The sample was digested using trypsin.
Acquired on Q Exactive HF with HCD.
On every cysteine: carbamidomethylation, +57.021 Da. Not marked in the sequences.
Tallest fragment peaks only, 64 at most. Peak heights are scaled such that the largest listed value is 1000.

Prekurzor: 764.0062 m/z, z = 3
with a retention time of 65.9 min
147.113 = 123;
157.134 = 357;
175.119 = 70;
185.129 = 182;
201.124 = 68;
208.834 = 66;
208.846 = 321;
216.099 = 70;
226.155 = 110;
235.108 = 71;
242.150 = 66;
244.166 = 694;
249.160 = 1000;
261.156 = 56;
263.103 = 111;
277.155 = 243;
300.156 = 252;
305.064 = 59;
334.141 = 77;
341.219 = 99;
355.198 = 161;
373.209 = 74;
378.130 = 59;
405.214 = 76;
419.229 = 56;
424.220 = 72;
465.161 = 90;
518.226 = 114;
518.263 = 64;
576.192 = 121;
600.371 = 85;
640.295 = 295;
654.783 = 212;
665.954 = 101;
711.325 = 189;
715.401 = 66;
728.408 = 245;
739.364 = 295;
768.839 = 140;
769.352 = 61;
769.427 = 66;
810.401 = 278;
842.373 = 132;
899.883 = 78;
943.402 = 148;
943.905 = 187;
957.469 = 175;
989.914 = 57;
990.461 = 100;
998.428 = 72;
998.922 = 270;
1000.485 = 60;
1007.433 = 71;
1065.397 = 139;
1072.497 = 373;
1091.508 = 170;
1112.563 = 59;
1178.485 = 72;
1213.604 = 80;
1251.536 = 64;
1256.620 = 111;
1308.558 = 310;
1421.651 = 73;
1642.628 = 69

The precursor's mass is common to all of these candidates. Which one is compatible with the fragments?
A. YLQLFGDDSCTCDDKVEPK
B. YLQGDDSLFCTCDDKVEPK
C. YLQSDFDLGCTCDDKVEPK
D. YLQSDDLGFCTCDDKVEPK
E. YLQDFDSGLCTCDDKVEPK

C (YLQSDFDLGCTCDDKVEPK). Matched b and y ions by option: 12 for A, 12 for B, 19 for C, 14 for D and 14 for E.

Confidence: 99%
Peaks accounted for: 249.160 a2; 244.166 y2; 1308.558 y11; 998.922 y17-NH3++; 277.155 b2; 654.783 y11++; 711.325 y12++; 943.905 y16++ isotope; 1091.508 y9; 355.198 y3-H2O; 943.402 y16++; 768.839 y13++; 842.373 y14++; 147.113 y1; 263.103 int DF; 226.155 y2-H2O; 990.461 y8; 465.161 int SDFD; 600.371 y5; 899.883 y15++; 405.214 b3; 373.209 y3; 1421.651 y12; 998.428 y17-H2O++; 235.108 int DF-CO; 1007.433 y17++; 216.099 int QS; 715.401 y6; 242.150 int LQ; 1251.536 y10; 378.130 int DFD